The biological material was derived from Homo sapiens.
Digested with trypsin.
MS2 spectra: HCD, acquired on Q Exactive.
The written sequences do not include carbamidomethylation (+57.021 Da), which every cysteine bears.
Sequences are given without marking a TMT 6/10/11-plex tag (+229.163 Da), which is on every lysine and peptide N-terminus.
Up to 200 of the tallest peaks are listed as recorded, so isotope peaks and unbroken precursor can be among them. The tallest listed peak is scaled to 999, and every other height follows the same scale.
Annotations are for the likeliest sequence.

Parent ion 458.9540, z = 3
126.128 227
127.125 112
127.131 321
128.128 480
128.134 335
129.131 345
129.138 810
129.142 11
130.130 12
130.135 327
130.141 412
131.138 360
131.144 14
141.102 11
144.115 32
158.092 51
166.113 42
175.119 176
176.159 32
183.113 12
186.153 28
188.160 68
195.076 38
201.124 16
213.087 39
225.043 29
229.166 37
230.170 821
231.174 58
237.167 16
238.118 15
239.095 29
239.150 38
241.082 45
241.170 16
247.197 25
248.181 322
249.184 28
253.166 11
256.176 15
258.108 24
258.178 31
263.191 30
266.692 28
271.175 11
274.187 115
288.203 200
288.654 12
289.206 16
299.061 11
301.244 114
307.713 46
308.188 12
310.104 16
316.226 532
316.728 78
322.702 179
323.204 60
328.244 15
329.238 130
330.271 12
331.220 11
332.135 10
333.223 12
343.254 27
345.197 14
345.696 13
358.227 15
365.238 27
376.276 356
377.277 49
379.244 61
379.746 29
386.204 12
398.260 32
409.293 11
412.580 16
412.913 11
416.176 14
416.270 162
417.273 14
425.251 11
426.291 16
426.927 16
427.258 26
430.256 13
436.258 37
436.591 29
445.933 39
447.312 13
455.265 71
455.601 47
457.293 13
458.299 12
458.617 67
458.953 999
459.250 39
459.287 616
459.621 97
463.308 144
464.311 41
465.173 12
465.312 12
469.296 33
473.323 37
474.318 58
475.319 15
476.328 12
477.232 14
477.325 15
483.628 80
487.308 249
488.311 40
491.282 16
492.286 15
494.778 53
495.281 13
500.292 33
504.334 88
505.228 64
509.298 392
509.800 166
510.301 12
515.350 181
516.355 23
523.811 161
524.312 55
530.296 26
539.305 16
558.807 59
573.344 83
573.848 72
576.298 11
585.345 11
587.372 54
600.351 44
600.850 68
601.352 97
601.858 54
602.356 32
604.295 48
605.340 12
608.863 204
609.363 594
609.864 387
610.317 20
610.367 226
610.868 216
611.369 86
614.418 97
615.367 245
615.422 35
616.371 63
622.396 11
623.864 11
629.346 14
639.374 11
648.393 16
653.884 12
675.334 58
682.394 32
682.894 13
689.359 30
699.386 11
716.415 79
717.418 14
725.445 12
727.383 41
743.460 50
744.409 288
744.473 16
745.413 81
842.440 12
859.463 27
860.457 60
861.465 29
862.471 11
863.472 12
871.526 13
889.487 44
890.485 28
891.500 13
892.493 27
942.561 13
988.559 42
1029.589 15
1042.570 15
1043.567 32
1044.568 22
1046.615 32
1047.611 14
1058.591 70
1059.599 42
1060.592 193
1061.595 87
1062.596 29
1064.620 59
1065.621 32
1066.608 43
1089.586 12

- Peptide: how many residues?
  It has 8 residues.

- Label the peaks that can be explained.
  376.276,y1+
266.692,y2++
316.226,y3++
1046.615,y7+
523.811,y7++
329.238,b1+
416.270,b2+
487.308,b3+
615.367,b4+
744.409,b5+
500.292,b7++
515.350,y2-NH3+
258.178,y2-NH3++
614.418,y3-NH3+
307.713,y3-NH3++
743.460,y4-NH3+
871.526,y5-NH3+
942.561,y6-NH3+
1029.589,y7-NH3+
398.260,b2-H2O+
469.296,b3-H2O+
727.383,b5-NH3+
301.244,a1+
587.372,a4+
716.415,a5+
458.953,prec+++
416.176,SAQE internal
230.170,whole tag
126.128,reporter
127.125,reporter
127.131,reporter
128.128,reporter
128.134,reporter
129.131,reporter
129.138,reporter
129.142,reporter
130.130,reporter
130.135,reporter
130.141,reporter
131.138,reporter
131.144,reporter
231.174,whole tag iso1
316.728,y3++ iso1
377.277,y1+ iso1
417.273,b2+ iso1
459.287,prec+++ iso1
459.621,prec+++ iso2
488.311,b3+ iso1
516.355,y2-NH3+ iso1
524.312,y7++ iso1
615.422,y3-NH3+ iso1
616.371,b4+ iso1
717.418,a5+ iso1
745.413,b5+ iso1
1047.611,y7+ iso1

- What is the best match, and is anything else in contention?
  {"VSAQEVRK": "99%"}

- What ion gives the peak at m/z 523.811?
  m/z 523.811: y7++, the last 7 residues (SAQEVRK), charge 2+.